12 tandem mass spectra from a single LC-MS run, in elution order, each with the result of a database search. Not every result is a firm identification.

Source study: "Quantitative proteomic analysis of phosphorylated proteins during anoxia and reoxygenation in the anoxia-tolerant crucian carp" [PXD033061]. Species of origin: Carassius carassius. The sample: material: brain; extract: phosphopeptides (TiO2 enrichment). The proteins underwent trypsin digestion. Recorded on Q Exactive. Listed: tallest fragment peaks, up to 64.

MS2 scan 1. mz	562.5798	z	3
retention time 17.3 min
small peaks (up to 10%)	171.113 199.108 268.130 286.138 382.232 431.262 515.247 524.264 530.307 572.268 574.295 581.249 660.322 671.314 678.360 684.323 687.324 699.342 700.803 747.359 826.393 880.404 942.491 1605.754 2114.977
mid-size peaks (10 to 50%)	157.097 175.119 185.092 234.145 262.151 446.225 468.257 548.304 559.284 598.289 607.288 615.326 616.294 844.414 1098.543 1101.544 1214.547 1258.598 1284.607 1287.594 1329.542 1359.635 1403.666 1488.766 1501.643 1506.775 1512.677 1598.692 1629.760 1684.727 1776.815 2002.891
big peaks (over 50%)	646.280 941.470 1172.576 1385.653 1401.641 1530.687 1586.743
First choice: RRS(+79.97)PS(+79.97)PPSTPAESR at M+1 99%
Matched intensity: 21% | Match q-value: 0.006 | Observed mass: 1684.718 Da (M+1 peak)
Annotated peaks: 646.28 b5-H3PO4 | 941.47 y9 | 844.41 y8 | 1684.73 precursor | 559.28 y5 | 175.12 y1 | 262.15 y2 | 382.23 b3-H3PO4 | 747.36 y7

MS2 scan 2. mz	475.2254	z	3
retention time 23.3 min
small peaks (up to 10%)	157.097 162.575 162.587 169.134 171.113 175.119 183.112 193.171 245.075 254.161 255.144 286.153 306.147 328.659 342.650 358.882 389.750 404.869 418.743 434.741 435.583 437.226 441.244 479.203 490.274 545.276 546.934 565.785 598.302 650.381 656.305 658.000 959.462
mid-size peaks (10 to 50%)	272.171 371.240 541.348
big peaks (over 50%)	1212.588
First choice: T(+79.97)RTNSNEGLVPR 85%
Precursor error: -5.1 ppm | Matched intensity: 25% | Observed mass: 1422.654 Da
Annotated peaks: 541.35 y5 | 272.17 y2 | 371.24 y3 | 175.12 y1 | 656.31 b6-H3PO4 | 254.16 y2-H2O | 255.14 y2-NH3 | 328.66 b6-H3PO4++

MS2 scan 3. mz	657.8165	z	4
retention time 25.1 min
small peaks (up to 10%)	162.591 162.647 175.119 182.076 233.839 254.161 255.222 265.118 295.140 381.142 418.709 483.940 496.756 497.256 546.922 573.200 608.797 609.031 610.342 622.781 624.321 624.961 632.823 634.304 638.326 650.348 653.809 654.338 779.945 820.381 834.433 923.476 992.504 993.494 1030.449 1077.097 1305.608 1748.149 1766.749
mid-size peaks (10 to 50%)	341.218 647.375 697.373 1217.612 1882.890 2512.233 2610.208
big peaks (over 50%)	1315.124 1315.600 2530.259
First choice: RPRPAS(+79.97)PFSTDGSTVGTHSLGHQR 80%
Observed mass: 2627.237 Da
Annotated peaks: 647.38 b6-H3PO4 | 697.37 y6 | 992.50 y9 | 497.26 y4 | 834.43 y7 | 254.16 b2 | 496.76 y9++ | 610.34 y5 | 175.12 y1

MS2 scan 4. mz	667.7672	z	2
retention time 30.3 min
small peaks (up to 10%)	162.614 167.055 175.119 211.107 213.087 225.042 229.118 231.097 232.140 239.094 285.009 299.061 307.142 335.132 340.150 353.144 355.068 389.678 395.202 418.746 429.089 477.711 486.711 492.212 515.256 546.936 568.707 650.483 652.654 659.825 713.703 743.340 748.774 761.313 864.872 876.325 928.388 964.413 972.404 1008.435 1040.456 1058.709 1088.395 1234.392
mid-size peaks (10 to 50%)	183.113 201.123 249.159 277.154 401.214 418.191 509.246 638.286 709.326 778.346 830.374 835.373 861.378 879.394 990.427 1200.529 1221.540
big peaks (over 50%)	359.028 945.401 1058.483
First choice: EVETS(+79.97)AENYGR 99%
Precursor error: +0.8 ppm | Matched intensity: 25% | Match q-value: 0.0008 | Observed mass: 1333.520 Da
Annotated peaks: 879.39 y8-H3PO4 | 638.29 y5 | 778.35 y7-H3PO4 | 509.25 y4 | 201.12 a2 | 709.33 y6 | 395.20 y3 | 232.14 y2 | 876.33 y7 | 229.12 b2 | 1008.44 y9-H3PO4 | 211.11 b2-H2O | 175.12 y1 | 1088.40 y9-H2O | 389.68 y7-H3PO4++ | 340.15 b3-H2O

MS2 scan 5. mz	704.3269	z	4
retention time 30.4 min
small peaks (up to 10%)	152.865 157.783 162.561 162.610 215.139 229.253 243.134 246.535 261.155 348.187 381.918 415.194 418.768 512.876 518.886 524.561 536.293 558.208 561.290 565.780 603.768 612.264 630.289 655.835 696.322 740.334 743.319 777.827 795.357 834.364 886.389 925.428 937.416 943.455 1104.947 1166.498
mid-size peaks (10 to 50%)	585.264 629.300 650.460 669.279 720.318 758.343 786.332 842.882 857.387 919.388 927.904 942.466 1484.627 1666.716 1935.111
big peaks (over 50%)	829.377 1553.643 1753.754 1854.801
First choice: YRPSSEHHNDNFSLSTIAEGSHSNK 75%
Observed mass: 2813.278 Da
Annotated peaks: 1553.64 b13-H2O | 829.38 y8 | 1753.75 b15-H2O | 1854.80 b16-H2O | 857.39 b7 | 842.88 b14++ | 786.33 b13++ | 1666.72 b14-H2O | 629.30 y6 | 758.34 y7 | 942.47 y9 | 1484.63 b12 | 669.28 b11++ | 927.90 b16-H2O++ | 720.32 b6 | 215.14 internal TI | 834.36 b14-NH3++ | 886.39 b15++ | 925.43 y9-NH3 | 777.83 b13-NH3++ | 740.33 y7-H2O | 612.26 b10++ | 565.78 y11++ | 524.56 b13+++ | 261.16 y2 | 415.19 y8++ | 348.19 y3

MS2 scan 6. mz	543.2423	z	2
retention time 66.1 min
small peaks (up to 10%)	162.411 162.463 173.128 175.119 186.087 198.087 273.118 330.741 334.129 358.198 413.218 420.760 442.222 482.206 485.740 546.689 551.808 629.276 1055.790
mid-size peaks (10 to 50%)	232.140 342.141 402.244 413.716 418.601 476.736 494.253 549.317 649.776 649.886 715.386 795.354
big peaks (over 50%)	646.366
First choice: SGQS(+79.97)PFGLGR 99%
Precursor error: -0.2 ppm | Matched intensity: 60% | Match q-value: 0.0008 | Observed mass: 1084.470 Da
Annotated peaks: 646.37 y6 | 402.24 y4 | 715.39 y7-H3PO4 | 232.14 y2 | 342.14 b4-H3PO4 | 549.32 y5 | 494.25 precursor-H3PO4++ | 795.35 y7-H2O | 175.12 y1 | 358.20 y7-H3PO4++ | 273.12 b3 | 186.09 internal GQ

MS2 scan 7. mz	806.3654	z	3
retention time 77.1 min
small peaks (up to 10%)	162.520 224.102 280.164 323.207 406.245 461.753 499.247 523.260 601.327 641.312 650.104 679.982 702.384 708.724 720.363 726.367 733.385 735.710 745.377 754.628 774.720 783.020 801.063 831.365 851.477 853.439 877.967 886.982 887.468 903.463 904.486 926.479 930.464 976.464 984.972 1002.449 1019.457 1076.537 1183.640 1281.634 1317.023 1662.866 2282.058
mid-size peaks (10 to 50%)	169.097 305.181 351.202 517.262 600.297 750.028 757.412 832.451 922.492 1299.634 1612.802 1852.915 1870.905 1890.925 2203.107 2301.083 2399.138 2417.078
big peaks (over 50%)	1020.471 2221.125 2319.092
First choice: APIS(+79.97)PGLDVKGTT(+79.97)PPKT(+79.97)PDTGK 75%; alternatively APIS(+79.97)PGLDVKGT(+79.97)TPPKT(+79.97)PDTGK 10%
Observed mass: 2416.074 Da
Annotated peaks for the leading candidate: 1020.47 y9 | 922.49 y9-H3PO4 | 517.26 y5 | 2417.08 precursor | 305.18 y3 | 351.20 b4-H3PO4 | 1299.63 b13-H3PO4 | 600.30 y6-H3PO4 | 832.45 b9-H3PO4 | 169.10 b2 | 461.75 y9-H3PO4++ | 323.21 internal PPK | 831.37 b8 | 733.39 b8-H3PO4 | 499.25 y5-H2O | 1019.46 y19-H3PO4++

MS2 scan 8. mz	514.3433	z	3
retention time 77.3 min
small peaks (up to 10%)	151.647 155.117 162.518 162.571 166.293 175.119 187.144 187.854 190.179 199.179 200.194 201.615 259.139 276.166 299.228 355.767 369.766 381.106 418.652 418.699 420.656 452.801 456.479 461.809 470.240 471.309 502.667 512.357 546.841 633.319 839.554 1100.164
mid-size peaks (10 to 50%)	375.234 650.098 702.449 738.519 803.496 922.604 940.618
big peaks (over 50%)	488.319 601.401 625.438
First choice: K(+14.02)LKGAILTTLLVTR 45%; alternatively KLK(+14.02)GAILTTLLVTR 45%
Observed mass: 1540.008 Da
Annotated peaks for the leading candidate: 488.32 y4 | 601.40 y5 | 625.44 b6 | 375.23 y3 | 702.45 y6 | 803.50 y7 | 940.62 b9 | 738.52 b7 | 922.60 b9-H2O | 276.17 y2 | 512.36 b5 | 369.77 b7++ | 175.12 y1 | 461.81 b9-H2O++ | 259.14 y2-NH3

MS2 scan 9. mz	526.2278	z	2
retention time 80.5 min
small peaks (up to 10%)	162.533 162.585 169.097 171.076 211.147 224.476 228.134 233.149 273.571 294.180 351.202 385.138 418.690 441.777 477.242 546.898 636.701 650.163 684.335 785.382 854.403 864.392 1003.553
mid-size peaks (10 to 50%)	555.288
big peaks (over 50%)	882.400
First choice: VS(+79.97)TEGFGFK 99%
Precursor error: -1.2 ppm | Matched intensity: 23% | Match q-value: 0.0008 | Observed mass: 1050.441 Da
Annotated peaks: 555.29 y5 | 351.20 y3 | 785.38 y7 | 854.40 y8-H3PO4 | 477.24 precursor-H3PO4++ | 684.34 y6 | 294.18 y2 | 169.10 b2-H3PO4

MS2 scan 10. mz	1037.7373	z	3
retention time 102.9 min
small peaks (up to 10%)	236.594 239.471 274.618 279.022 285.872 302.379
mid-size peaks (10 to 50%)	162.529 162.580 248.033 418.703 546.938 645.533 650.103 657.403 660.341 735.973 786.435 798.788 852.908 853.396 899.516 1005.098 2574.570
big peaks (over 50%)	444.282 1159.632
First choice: KKQGS(+79.97)IDS(+79.97)DM(+15.99)EDS(+79.97)DC(+57.02)PYIENVPSIK 75%
Observed mass: 3110.190 Da
Annotated peaks: 444.28 y4 | 1159.63 y10 | 786.44 y7 | 1005.10 precursor-H3PO4+++ | 899.52 y8 | 657.40 y6 | 660.34 y11++

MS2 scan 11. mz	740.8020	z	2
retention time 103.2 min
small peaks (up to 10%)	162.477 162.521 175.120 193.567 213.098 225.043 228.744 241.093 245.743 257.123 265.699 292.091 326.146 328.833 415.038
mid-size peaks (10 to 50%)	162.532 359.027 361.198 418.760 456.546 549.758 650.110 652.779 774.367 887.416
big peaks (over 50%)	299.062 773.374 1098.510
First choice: TS(+79.97)NPNNPWEWR 60%; alternatively T(+79.97)SNPNNPWEWR 40%
Observed mass: 1479.589 Da
Annotated peaks for the leading candidate: 773.37 y5 | 1098.51 y8 | 887.42 y6 | 361.20 y2 | 549.76 y8++ | 326.15 internal NPN | 175.12 y1

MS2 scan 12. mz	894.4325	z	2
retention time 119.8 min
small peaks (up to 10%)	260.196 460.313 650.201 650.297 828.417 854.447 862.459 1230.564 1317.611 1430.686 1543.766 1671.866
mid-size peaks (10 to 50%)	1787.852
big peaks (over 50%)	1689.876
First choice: SLGGERLDFS(+79.97)ADSLLK 85%
Precursor error: +0.1 ppm | Matched intensity: 33% | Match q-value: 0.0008 | Observed mass: 1786.850 Da
Annotated peaks: 1787.85 precursor | 1317.61 b13-H3PO4 | 1230.56 b12-H3PO4 | 1543.77 b15-H3PO4 | 828.42 b8 | 1430.69 b14-H3PO4 | 460.31 y4 | 862.46 y8-H3PO4 | 260.20 y2